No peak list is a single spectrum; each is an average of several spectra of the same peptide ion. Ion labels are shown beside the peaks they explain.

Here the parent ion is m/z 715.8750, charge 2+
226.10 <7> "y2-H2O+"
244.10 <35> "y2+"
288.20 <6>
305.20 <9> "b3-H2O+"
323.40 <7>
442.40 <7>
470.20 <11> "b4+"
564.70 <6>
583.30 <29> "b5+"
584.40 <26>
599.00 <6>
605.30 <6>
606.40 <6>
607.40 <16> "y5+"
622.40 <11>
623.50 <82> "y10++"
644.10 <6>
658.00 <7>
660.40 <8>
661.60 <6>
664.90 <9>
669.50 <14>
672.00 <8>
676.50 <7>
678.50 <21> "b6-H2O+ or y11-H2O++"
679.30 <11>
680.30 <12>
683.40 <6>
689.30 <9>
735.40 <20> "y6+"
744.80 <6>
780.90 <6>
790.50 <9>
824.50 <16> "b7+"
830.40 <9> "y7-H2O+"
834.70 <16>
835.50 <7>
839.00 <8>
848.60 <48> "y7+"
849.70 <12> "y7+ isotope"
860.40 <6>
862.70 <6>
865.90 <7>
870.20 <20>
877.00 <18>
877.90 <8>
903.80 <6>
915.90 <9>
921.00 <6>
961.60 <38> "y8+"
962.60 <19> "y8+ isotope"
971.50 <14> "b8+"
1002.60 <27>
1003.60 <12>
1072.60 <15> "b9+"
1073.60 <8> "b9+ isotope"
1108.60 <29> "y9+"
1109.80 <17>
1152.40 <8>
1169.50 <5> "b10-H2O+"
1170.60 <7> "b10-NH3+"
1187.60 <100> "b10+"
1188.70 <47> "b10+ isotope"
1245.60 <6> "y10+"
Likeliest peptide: GQHFILQFTDPK 0.99
Mods: none
Explained intensity: 61%
From protein: 5-demethoxyubiquinone hydroxylase, mitochondrial (coq7, O74826)
Species: Schizosaccharomyces pombe
Stretches of unproven order: G1-Q2, P11-K12

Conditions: Species: Schizosaccharomyces pombe. Fragmentation method: CID. Low-resolution MS/MS; allow 0.5 m/z on fragment masses.